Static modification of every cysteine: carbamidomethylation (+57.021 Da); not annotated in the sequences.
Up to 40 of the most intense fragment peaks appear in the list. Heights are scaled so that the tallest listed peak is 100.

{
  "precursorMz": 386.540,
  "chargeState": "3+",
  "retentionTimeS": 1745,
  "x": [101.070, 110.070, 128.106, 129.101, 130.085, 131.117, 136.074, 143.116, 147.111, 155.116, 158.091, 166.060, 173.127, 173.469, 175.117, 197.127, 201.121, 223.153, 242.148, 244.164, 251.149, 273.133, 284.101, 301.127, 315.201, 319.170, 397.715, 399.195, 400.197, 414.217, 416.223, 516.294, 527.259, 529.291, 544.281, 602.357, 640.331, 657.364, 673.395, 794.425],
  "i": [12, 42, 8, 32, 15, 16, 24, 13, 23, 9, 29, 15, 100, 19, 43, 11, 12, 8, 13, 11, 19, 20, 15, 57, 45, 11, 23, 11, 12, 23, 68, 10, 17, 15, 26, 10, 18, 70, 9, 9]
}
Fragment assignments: Q immonium = 101.070; H immonium = 110.070; Y immonium = 136.074; y1-NH3 = 158.091; a2 = 173.127; y1 = 175.117; b2 = 201.121; int HL-CO = 223.153; int LQ = 242.148; int HL = 251.149; int YH-CO = 273.133; int YH = 301.127; y3 = 319.170; y7^2 = 397.715; y4-NH3 = 399.195; int VYH = 400.197; y4 = 416.223; y5-NH3 = 527.259; y5 = 544.281; y6-NH3 = 640.331; y6 = 657.364; y7 = 794.425
Suggested sequence: TVYHLQPSGR
Confidence: very strong
Alternatives: -
Mods: none
Formula: C51H80N16O15
Calculated monoisotopic mass: 1156.5989 Da
Matched intensity: 68%
Cleavages seen: 7 of 9
Neutral mass: 1156.598 Da

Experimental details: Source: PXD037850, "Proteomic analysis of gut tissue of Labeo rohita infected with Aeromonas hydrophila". The sample was obtained from Labeo rohita. Conditions of this sample: material: intestine tissue; treatment: vehicle (PBS injection); time: 48 hours post infection. Proteins were digested with trypsin. Instrument = Orbitrap Fusion; fragmentation = HCD.